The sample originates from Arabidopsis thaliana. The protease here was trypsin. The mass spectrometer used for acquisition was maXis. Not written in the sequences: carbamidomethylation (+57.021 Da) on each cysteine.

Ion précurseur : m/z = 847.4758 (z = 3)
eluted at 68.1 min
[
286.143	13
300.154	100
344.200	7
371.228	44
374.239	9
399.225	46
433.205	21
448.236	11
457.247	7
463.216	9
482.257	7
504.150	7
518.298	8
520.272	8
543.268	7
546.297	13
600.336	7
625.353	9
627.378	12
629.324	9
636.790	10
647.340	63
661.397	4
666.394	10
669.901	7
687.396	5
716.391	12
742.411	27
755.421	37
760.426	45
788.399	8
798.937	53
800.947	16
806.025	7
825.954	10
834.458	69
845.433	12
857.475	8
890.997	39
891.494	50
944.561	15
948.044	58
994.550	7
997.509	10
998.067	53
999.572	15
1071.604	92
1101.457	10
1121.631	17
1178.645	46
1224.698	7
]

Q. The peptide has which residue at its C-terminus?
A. The residue is lysine (K).

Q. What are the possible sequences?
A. ALDVFTLLASDGIYITLRGFLNK
Certainty: high, 99%

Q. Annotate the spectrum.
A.
300.154,b3
371.228,a4
374.239,y3
399.225,b4
463.216,int DVFT
518.298,a5
546.297,b5
629.324,b6-H2O
647.340,b6
742.411,b7-H2O
755.421,y13 2+
760.426,b7
798.937,y14 2+
825.954,y15-NH3 2+
834.458,y15 2+
890.997,y16 2+
891.494,y16 2+ 13C
944.561,b9
998.067,y18 2+
1071.604,y19 2+
1178.645,y21 2+
1224.698,y10